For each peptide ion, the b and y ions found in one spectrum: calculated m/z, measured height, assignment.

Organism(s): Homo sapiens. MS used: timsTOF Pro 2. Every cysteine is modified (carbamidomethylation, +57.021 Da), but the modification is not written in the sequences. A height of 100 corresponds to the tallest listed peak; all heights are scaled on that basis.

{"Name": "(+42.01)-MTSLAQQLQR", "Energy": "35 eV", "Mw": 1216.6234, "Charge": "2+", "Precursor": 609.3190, "data": [[362.138, 36, "b3"], [416.262, 49, "y3"], [544.320, 53, "y4"], [672.379, 84, "y5"], [743.416, 38, "y6"], [856.500, 51, "y7"], [943.532, 100, "y8"]]}

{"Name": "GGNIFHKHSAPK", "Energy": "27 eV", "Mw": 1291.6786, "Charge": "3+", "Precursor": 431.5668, "data": [[229.093, 71, "b3"], [244.166, 26, "y2"], [315.203, 39, "y3"], [342.177, 54, "b4"], [402.235, 74, "y4"], [402.727, 100, "y7 2+"], [476.262, 44, "y8 2+"], [532.804, 27, "y9 2+"], [539.294, 48, "y5"], [589.825, 40, "y10 2+"], [667.389, 25, "y6"], [754.399, 76, "b7"], [804.448, 11, "y7"], [951.516, 26, "y8"]]}

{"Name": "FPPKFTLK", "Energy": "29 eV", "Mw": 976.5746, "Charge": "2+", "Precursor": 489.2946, "data": [[260.197, 21, "y2"], [361.245, 21, "y3"], [508.313, 40, "y4"], [636.408, 39, "y5"], [733.461, 100, "y6"], [830.513, 24, "y7"]]}

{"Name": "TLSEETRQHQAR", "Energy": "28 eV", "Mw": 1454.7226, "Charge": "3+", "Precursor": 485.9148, "data": [[246.156, 13, "y2"], [374.215, 12, "y3"], [398.220, 50, "y6 2+"], [448.744, 75, "y7 2+"], [511.274, 32, "y4"], [513.265, 48, "y8 2+"], [560.256, 11, "b5"], [577.787, 37, "y9 2+"], [605.794, 12, "b10 2+"], [621.303, 100, "y10 2+"], [639.332, 16, "y5"], [677.845, 35, "y11 2+"], [795.433, 19, "y6"], [1025.524, 4, "y8"]]}

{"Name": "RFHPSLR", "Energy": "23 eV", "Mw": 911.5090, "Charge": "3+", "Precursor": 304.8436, "data": [[288.203, 12, "y2"], [304.177, 45, "b2"], [375.235, 22, "y3"], [441.236, 48, "b3"], [472.288, 100, "y4"]]}

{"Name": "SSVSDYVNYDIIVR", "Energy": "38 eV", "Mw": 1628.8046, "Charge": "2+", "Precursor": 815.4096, "data": [[274.140, 46, "b3"], [274.187, 41, "y2"], [361.172, 43, "b4"], [387.271, 48, "y3"], [476.199, 19, "b5"], [615.382, 78, "y5"], [639.262, 43, "b6"], [738.330, 43, "b7"], [778.446, 22, "y6"], [852.373, 100, "b8"], [892.489, 41, "y7"], [991.557, 48, "y8"], [1130.464, 43, "b10"], [1154.620, 81, "y9"], [1269.647, 81, "y10"], [1356.632, 81, "b12"], [1356.679, 67, "y11"]]}

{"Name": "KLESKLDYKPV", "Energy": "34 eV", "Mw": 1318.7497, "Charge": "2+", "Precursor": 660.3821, "data": [[215.139, 100, "y2"], [242.186, 39, "b2"], [343.234, 69, "y3"], [371.229, 37, "b3"], [458.261, 51, "b4"], [506.297, 44, "y4"], [586.356, 59, "b5"], [621.324, 43, "y5"], [699.440, 66, "b6"], [814.467, 46, "b7"], [949.535, 26, "y8"], [977.530, 28, "b8"], [1078.578, 25, "y9"], [1105.625, 55, "b9"]]}